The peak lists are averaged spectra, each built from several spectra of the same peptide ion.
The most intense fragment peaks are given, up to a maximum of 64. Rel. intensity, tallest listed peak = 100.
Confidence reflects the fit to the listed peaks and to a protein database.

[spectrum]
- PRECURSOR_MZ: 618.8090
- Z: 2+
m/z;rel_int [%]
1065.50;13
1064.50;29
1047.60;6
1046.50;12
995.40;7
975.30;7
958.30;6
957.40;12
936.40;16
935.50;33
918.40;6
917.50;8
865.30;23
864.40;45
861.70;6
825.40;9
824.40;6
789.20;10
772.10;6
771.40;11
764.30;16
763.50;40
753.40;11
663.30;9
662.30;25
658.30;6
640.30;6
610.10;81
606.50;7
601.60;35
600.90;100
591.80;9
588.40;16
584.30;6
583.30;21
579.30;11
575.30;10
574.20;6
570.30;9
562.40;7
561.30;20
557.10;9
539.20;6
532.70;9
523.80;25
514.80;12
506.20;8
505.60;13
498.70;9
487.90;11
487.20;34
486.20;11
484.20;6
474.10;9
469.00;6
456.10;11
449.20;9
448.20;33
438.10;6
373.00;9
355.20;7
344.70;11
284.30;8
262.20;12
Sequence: ATEATTTLWDK
Assignment confidence: 99%
Modifications: none; Bond coverage: 9 of 10; Organism: Escherichia coli; Residues whose order the peaks leave open: D10-K11
Assigned peaks: y2+ at 262.20, b4-H2O+ at 355.20, y3+ at 448.20, y3+ 13C at 449.20, b5-H2O+ at 456.10, b5+ at 474.10, y4+ at 561.30, y4+ 13C at 562.40, b6+ at 575.30, y10++ at 583.30, prec-H2O++ at 610.10, b7-H2O+ at 658.30, y5+ at 662.30, y5+ 13C at 663.30, y6+ at 763.50, b8-H2O+ at 771.40, y7+ at 864.40, y7+ 13C at 865.30, y8-H2O+ at 917.50, y8+ at 935.50, y8+ 13C at 936.40, b9-H2O+ at 957.40, b9-H2O+ 13C at 958.30, y9-H2O+ at 1046.50, y9-H2O+ 13C at 1047.60, y9+ at 1064.50, y9+ 13C at 1065.50

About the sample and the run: Sample organism: Escherichia coli. Ions fragmented via CID. Low-resolution MS/MS; allow 0.5 m/z on fragment masses.